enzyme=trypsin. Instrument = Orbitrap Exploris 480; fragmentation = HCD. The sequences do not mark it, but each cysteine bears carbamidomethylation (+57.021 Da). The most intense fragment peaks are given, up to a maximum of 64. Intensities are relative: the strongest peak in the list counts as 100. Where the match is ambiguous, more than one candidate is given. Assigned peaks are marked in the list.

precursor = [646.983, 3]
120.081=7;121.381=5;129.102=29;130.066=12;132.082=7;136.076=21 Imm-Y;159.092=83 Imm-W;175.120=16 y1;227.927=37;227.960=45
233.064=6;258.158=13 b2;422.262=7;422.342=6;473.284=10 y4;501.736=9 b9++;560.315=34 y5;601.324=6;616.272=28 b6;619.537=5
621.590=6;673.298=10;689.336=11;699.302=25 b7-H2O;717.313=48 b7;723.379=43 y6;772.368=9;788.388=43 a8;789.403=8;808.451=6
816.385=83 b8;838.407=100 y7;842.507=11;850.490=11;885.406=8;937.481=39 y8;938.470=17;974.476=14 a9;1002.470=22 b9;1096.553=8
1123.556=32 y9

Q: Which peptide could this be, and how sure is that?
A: TRGDADTVWVDYSNIAR (high, 99%)

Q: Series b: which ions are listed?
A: b2, b6, b7, b8 and b9.

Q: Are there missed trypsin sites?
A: Number missed: 1, directly after R2.